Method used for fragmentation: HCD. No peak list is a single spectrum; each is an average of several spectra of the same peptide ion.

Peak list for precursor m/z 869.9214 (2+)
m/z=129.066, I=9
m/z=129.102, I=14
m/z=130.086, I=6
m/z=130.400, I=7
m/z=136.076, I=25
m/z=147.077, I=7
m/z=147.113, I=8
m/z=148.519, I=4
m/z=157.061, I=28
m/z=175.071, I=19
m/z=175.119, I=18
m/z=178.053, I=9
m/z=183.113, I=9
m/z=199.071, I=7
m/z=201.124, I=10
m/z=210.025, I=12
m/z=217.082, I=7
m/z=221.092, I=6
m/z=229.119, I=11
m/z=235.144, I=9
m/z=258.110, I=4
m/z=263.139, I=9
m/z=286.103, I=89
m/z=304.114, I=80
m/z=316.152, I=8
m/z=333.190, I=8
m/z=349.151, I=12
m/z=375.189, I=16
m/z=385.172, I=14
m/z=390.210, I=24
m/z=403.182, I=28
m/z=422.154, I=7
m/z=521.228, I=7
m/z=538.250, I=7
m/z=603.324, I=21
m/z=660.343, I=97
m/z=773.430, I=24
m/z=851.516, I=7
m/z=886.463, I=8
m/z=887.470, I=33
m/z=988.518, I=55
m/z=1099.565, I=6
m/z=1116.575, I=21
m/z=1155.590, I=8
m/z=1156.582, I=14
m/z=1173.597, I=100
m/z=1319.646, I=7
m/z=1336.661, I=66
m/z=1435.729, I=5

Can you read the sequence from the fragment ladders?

The precursor appears at m/z 869.9214 with charge 2+; its neutral mass is 1737.828 Da.

Stepping through the y ions from the C-terminus, beginning from water plus a proton (19.018):
y1 175.119: +156.101 = R
y3 333.190: +158.071 = maybe A + S, or G + T; order not shown
y4 390.210: +57.020 = G
y6 603.324: +213.114 = maybe G + R, or N + V; order not shown
y7 660.343: +57.019 = G
y8 773.430: +113.087 = L/I
y9 887.470: +114.040 = N
y10 988.518: +101.048 = T
y11 1116.575: +128.057 = Q
y12 1173.597: +57.022 = G
y13 1336.661: +163.064 = Y
y14 1435.729: +99.068 = V
Delta mass, final y ion to intact peptide (MH+): 303.11 = a gap, left open

The b ladder begins at 1.007 (a proton) and is read from the N-terminus:
b2 175.071: +174.064 = maybe A + C, or S + S; order not shown
b3 304.114: +129.043 = E
b4 403.182: +99.068 = V

Putting the steps together: (174.064 Da)EVYGQTNLG(213.114 Da)G(158.071 Da)R. This is not a full sequence. Each L may be isoleucine.

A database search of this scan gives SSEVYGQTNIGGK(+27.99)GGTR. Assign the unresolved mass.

SS weighs 174.064, for the gap of 174.064.
GK(+27.99) weighs 213.111, for the gap of 213.114.
GT weighs 158.069, for the gap of 158.071.
Its calculated mass is 1737.828 Da, and the precursor gives 1737.828.

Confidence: 0.99
Annotated peaks: 175.119: y1 | 333.190: y3 | 390.210: y4 | 603.324: y6 | 660.343: y7 | 773.430: y8 | 887.470: y9 | 988.518: y10 | 1116.575: y11 | 1173.597: y12 | 1336.661: y13 | 1435.729: y14 | 175.071: b2 | 304.114: b3 | 403.182: b4 | 1155.590: y12-H2O | 1156.582: y12-NH3 | 1319.646: y13-NH3 | 157.061: b2-H2O | 286.103: b3-H2O | 385.172: b4-H2O | 147.077: a2 | 375.189: a4 | 199.071: int. SE-H2O | 201.124: int. EV-CO | 217.082: int. SE | 221.092: int. YG | 229.119: int. EV | 235.144: int. VY-CO | 263.139: int. VY | 316.152: int. SEV | 349.151: int. YGQ | 136.076: imm. Y